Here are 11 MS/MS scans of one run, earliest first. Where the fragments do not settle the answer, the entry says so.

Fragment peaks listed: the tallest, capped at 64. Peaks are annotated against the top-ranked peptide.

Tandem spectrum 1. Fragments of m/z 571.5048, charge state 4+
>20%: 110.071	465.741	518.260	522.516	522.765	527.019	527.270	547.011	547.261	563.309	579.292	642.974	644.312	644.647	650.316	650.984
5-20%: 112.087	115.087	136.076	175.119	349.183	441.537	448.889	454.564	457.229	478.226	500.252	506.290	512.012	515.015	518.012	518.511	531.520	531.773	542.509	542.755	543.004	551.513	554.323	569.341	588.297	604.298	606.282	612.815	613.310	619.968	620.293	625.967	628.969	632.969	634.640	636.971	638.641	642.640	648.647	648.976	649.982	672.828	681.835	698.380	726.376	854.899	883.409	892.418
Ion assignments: 175.119 y1 +R; 349.183 y3 +SS; 478.226 y4 +E; 606.282 y5 +Q; 465.741 y8^2 +PAR; 506.290 b3 +[TMTpro]-GGS; 563.309 b4 +G; 726.376 b5 +Y; 457.229 y8-NH3^2; 500.252 y9-H3PO4^2; 698.380 a5; 547.011 precursor-H3PO4^4; 110.071 imm. H; 112.087 imm. R-NH3; 136.076 imm. Y; 547.261 precursor-H3PO4^4 13C
Best match: [TMTpro]-GGSGYHS[Phospho]RS[Phospho]PARQESSR [0.98]
Molecular formula: C80[13C]7H142N30[15N]2O36P2; Intensity explained: 27%; Protein match: Serine/arginine repetitive matrix protein 2 (SRRM2, Q9UQ35)

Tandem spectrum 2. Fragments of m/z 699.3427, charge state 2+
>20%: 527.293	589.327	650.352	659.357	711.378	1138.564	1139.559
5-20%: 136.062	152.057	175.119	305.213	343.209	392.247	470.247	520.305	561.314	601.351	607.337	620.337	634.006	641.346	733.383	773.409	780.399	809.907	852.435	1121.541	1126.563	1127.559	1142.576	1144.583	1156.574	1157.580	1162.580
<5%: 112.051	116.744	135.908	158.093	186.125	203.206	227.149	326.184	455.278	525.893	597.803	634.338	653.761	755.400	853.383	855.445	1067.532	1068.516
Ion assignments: 175.119 y1 +R; 343.209 y3 +PA; 527.293 y5 +PS; 711.378 y7 +PS; 392.247 b1 +[TMTpro]-S; 520.305 b2 +Q; 158.093 y1-NH3; 326.184 y3-NH3; 780.399 y8-H3PO4; 589.327 b3-H3PO4; 773.409 b5-H3PO4; 853.383 b5-H2O; 650.352 precursor-H3PO4^2; 305.213 tag ion
Best match: [TMTpro]-SQS[Phospho]PSPSPAR [0.95]
Molecular formula: C49[13C]7H94N15[15N]2O22P; Intensity explained: 45%; Protein match: CLK4-associating serine/arginine rich protein (CLASRP, Q8N2M8)

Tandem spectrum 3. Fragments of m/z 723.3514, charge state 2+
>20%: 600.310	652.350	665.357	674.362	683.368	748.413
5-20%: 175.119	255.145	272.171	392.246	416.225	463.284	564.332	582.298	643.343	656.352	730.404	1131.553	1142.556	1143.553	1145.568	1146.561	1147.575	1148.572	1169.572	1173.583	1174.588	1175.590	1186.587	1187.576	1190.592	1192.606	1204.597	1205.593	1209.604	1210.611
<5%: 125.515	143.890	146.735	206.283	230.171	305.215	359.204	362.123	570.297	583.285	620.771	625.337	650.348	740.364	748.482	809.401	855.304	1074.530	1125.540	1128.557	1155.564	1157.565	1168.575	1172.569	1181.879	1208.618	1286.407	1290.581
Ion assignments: 175.119 y1 +R; 272.171 y2 +P; 359.204 y3 +S; 416.225 y4 +G; 600.310 y6 +PS; 392.246 b1 +[TMTpro]-S; 463.284 b2 +A; 564.332 b3 +T; 255.145 y2-NH3; 582.298 y6-H2O; 583.285 y6-NH3; 748.413 b5-H3PO4; 674.362 precursor-H3PO4^2; 305.215 tag ion
Best match: [TMTpro]-SATTT[Phospho]PSGSPR [0.85]; or [TMTpro]-SATT[Phospho]TPSGSPR [0.15]
The site of the modification is ambiguous.
Molecular formula: C50[13C]7H98N15[15N]2O24P; Intensity explained: 37%; Protein match: AP2-associated protein kinase 1 (AAK1, Q2M2I8)

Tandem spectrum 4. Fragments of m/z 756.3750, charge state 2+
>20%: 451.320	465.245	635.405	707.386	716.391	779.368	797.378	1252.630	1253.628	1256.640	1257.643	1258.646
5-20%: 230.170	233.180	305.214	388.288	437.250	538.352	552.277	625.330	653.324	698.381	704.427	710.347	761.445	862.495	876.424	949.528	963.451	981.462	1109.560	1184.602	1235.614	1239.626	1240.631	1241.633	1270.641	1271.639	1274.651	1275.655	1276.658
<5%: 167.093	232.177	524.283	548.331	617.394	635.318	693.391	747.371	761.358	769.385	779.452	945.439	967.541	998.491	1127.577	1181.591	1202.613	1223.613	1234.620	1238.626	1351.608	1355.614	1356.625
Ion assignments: 451.320 y1 +K[TMTpro]; 538.352 y2 +S; 635.405 y3 +P; 465.245 b1 +[TMTpro]-C[Carbamidomethyl]; 552.277 b2 +S; 653.324 b3 +T; 710.347 b4 +G; 617.394 y3-H2O; 704.427 y4-H3PO4; 761.445 y5-H3PO4; 862.495 y6-H3PO4; 949.528 y7-H3PO4; 635.318 b3-H2O; 779.368 b5-H3PO4; 876.424 b6-H3PO4; 963.451 b7-H3PO4; 437.250 a1; 524.283 a2; 625.330 a3; 707.386 precursor-H3PO4^2; 747.371 precursor-H2O^2; 305.214 tag ion
Best match: [TMTpro]-C[Carbamidomethyl]STGS[Phospho]PSK[TMTpro] [0.99]
Molecular formula: C47[13C]14H105N12[15N]4O23PS; Intensity explained: 48%; Protein match: Centrosomal protein of 170 kDa (CEP170, Q5SW79)

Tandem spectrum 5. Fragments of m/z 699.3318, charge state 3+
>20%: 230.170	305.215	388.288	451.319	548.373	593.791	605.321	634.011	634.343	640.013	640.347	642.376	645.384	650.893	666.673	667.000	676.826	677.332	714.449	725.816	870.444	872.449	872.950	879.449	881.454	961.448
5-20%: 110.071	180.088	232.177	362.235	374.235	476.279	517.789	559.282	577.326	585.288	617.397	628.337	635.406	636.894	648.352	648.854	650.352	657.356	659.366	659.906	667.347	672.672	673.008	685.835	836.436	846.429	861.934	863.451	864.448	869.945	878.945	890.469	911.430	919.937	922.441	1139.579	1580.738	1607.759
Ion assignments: 451.319 y1 +K[TMTpro]; 548.373 y2 +P; 362.235 b1 +[TMTpro]-G; 476.279 b2 +N; 605.321 b3 +E; 846.429 b6 +PGS; 961.448 b7 +D; 559.282 b8^2 +R; 617.397 y3-H3PO4; 714.449 y4-H3PO4; 593.791 b9-H3PO4^2; 725.816 b11-H3PO4^2; 577.326 a3; 666.673 precursor-H3PO4^3; 305.215 tag ion
Best match: [TMTpro]-GNEPGSDRS[Phospho]PS[Phospho]PK[TMTpro] [0.99]
Molecular formula: C69[13C]14H138N20[15N]4O34P2; Intensity explained: 32%; Protein match: Isoform 5 of Regulation of nuclear pre-mRNA domain-containing protein 2 (RPRD2, Q5VT52-5)

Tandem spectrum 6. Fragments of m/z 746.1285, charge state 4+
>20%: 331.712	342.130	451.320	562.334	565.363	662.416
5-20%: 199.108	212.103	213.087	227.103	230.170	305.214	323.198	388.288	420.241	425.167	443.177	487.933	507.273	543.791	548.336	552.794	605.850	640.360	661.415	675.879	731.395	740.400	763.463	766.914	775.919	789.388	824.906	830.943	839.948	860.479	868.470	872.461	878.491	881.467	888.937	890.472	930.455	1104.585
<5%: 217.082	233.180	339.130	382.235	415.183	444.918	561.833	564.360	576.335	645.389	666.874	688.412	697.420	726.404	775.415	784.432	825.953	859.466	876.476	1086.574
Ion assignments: 451.320 y1 +K[TMTpro]; 565.363 y2 +N; 662.416 y3 +P; 331.712 y3^2; 763.463 y4 +T; 382.235 y4^2; 878.491 y5 +D; 1104.585 y7 +PE; 552.794 y7^2; 420.241 b1 +[TMTpro]-D; 507.273 b2 +S; 562.334 b5^2 +PSK[TMTpro]; 605.850 b6^2 +S; 789.388 b9^2 +S[Phospho]AE; 824.906 b10^2 +A; 888.937 b11^2 +Q; 548.336 y2-NH3; 645.389 y3-NH3; 323.198 y3-NH3^2; 860.479 y5-H2O; 1086.574 y7-H2O; 543.791 y7-H2O^2; 640.360 b7-H3PO4^2; 675.879 b8-H3PO4^2; 740.400 b9-H3PO4^2; 775.919 b10-H3PO4^2; 839.948 b11-H3PO4^2; 890.472 b12-H3PO4^2; 930.455 b12-H2O^2; 576.335 a3; 199.108 int. TP; 212.103 int. PN; 217.082 int. DT; 227.103 int. PE; 342.130 int. PED; 443.177 int. TPED; 305.214 tag ion
Best match: [TMTpro]-DSPSK[TMTpro]SS[Phospho]AEAQTPEDTPNK[TMTpro] [0.90]; or [TMTpro]-DSPSK[TMTpro]S[Phospho]SAEAQTPEDTPNK[TMTpro] [0.05]
The site of the modification is ambiguous.
Molecular formula: C104[13C]21H205N26[15N]6O48P; Intensity explained: 78%; Protein match: Trans-Golgi network integral membrane protein 2 (TGOLN2, O43493)

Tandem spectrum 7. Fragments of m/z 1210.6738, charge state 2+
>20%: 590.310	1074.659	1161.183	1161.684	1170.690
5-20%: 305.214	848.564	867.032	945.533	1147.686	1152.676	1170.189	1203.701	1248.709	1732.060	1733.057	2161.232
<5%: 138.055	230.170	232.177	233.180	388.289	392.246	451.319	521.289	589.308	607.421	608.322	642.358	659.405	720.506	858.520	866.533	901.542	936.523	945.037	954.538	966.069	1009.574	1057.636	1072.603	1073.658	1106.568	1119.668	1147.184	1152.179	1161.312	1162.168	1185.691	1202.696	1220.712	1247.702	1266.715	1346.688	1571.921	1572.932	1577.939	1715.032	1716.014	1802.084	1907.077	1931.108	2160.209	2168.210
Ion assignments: 451.319 y1 +K[TMTpro]; 607.421 y2 +R; 720.506 y3 +L; 848.564 y4 +Q; 1074.659 y6 +PE; 1203.701 y7 +E; 1733.057 y9 +PK[TMTpro]; 867.032 y9^2; 392.246 b1 +[TMTpro]-S; 521.289 b2 +E; 1346.688 b6; 1057.636 y6-NH3; 1185.691 y7-H2O; 1715.032 y9-H2O; 858.520 y9-NH3^2; 1802.084 y10-H3PO4; 901.542 y10-H3PO4^2; 1931.108 y11-H3PO4; 966.069 y11-H3PO4^2; 590.310 b3-H3PO4; 1119.668 b5-H3PO4; 1248.709 b6-H3PO4; 936.523 b11-H3PO4^2; 1161.684 precursor-H3PO4^2; 659.405 int. PK[TMTpro]E; 305.214 tag ion
Best match: [TMTpro]-SES[Phospho]PK[TMTpro]EPEQLRK[TMTpro] [0.99]
Molecular formula: C84[13C]21H178N21[15N]6O34P; Intensity explained: 54%

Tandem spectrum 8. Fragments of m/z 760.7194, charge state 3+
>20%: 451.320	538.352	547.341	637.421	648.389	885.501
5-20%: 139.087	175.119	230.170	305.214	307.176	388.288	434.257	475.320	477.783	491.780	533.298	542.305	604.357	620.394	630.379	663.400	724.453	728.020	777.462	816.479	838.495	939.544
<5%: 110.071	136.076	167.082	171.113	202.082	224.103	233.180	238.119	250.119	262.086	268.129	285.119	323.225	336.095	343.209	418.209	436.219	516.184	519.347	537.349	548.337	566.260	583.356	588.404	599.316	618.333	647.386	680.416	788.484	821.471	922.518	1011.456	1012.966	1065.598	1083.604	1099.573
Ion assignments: 451.320 y1 +K[TMTpro]; 538.352 y2 +S; 637.421 y3 +V; 724.453 y4 +S; 838.495 y5 +N; 939.544 y6 +T; 1099.573 y7 +C[Carbamidomethyl]; 434.257 b1 +[TMTpro]-E; 547.341 b2 +L; 648.389 b3 +T; 816.479 b5 +PA; 821.471 y5-NH3; 922.518 y6-NH3; 630.379 b3-H2O; 885.501 b6-H3PO4; 1083.604 b8-H3PO4; 519.347 a2; 620.394 a3; 788.484 a5; 202.082 int. NS; 262.086 int. TC[Carbamidomethyl]; 336.095 int. PAS[Phospho]; 305.214 tag ion
Best match: [TMTpro]-ELTPAS[Phospho]PTC[Carbamidomethyl]TNSVSK[TMTpro] [0.98]
Molecular formula: C81[13C]14H161N20[15N]4O35PS; Intensity explained: 67%; Protein match: DNA excision repair protein ERCC-5 (ERCC5, P28715)

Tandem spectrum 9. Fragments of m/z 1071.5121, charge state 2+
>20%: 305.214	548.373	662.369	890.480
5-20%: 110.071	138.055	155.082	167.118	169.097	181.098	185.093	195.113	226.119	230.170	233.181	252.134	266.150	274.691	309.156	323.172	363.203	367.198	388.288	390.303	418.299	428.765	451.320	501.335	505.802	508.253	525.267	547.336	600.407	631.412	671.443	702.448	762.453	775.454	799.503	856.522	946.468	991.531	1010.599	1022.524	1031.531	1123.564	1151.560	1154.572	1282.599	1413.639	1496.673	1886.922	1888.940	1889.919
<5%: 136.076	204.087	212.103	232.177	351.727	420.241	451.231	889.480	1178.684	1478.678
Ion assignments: 451.320 y1 +K[TMTpro]; 548.373 y2 +P; 418.299 b1 +[TMTpro]-L; 547.336 b2 +E; 662.369 b3 +D; 775.454 b4 +L; 890.480 b5 +D; 991.531 b6 +T; 1151.560 b7 +C[Carbamidomethyl]; 1282.599 b8 +M; 1413.639 b9 +M; 631.412 y3-H3PO4; 762.453 y4-H3PO4; 1154.572 y7-H3PO4; 1496.673 b10-H3PO4; 390.303 a1; 1123.564 a7; 1022.524 precursor-H3PO4^2; 305.214 tag ion
Best match: [TMTpro]-LEDLDTC[Carbamidomethyl]MMT[Phospho]PK[TMTpro] [0.99]
Molecular formula: C75[13C]14H151N16[15N]4O31PS3; Intensity explained: 52%; Protein match: F-actin-uncapping protein LRRC16A (CARMIL1, Q5VZK9)

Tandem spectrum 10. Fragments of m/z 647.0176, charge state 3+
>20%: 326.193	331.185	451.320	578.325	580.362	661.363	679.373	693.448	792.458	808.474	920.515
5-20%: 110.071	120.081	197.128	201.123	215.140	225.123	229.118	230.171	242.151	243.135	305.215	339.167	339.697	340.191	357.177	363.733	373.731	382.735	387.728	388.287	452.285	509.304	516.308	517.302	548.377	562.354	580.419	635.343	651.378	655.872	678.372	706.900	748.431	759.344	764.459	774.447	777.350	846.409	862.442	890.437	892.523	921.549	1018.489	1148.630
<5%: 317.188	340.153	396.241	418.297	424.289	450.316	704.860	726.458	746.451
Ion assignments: 451.320 y1 +K[TMTpro]; 580.362 y2 +E; 693.448 y3 +L; 808.474 y4 +D; 921.549 y5 +L; 452.285 b1 +[TMTpro]-F; 509.304 b2 +G; 777.350 b4 +S[Phospho]T; 890.437 b5 +L; 1018.489 b6 +Q; 562.354 y2-H2O; 516.308 y6-H2O^2; 578.325 b3-H3PO4; 679.373 b4-H3PO4; 759.344 b4-H2O; 792.458 b5-H3PO4; 920.515 b6-H3PO4; 1148.630 b8-H3PO4; 424.289 a1; 862.442 a5; 197.128 int. TL-H2O; 201.123 int. LD-CO; 215.140 int. TL; 225.123 int. LE-H2O; 229.118 int. LD; 242.151 int. LQ; 243.135 int. LE; 357.177 int. QLD; 120.081 imm. F; 305.215 tag ion
Best match: [TMTpro]-FGS[Phospho]TLQLDLEK[TMTpro] [0.95]; or [TMTpro]-FGST[Phospho]LQLDLEK[TMTpro] [0.05]
The site of the modification is ambiguous.
Molecular formula: C72[13C]14H142N15[15N]4O28P; Intensity explained: 65%; Protein match: R3H and coiled-coil domain-containing protein 1 (R3HCC1, Q9Y3T6)

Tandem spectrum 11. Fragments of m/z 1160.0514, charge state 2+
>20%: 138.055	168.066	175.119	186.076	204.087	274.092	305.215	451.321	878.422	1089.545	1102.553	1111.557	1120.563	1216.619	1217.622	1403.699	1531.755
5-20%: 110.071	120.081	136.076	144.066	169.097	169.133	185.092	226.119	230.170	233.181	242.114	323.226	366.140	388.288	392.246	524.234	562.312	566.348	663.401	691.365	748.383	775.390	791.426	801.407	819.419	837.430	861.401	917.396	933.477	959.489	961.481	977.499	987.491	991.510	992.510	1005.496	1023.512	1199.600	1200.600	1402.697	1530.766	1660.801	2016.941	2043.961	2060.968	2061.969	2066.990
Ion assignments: 175.119 y1 +R; 524.234 y4 +SMM; 878.422 y8; 991.510 y9 +L; 1216.619 y11 +PQ; 1402.697 y12 +W; 1530.766 y14 +GA; 392.246 b1 +[TMTpro]-S; 917.396 b6; 861.401 y8-NH3; 1199.600 y11-NH3; 562.312 b3-H3PO4; 691.365 b4-H3PO4; 748.383 b5-H3PO4; 819.419 b6-H3PO4; 1005.496 b7-H3PO4; 1102.553 b8-H3PO4; 242.114 int. PSG; 305.215 tag ion; 992.510 y9 13C; 1200.600 y11-NH3 13C; 1217.622 y11 13C
Best match: [TMTpro]-STS[Phospho]EGAWPQLPSGLSMMR [0.70]; or [TMTpro]-ST[Phospho]SEGAWPQLPSGLSMMR [0.25]
The site of the modification is ambiguous.
Protein match: Gasdermin-D (GSDMD, P57764)

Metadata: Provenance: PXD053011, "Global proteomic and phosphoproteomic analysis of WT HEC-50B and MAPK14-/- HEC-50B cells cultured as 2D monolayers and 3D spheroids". The material is from Homo sapiens. Sample conditions: strain: HEC-50B; material: cells; time: 12 days culture; extract: phosphopeptides (Fe-NTA enrichment); mixed conditions: wild type and MAPK14 knockout, 2D monolayer and 3D spheroid; fraction: 4. The digest was prepared with trypsin. The measurements used Orbitrap Exploris 480 as the mass spectrometer and HCD for fragmentation.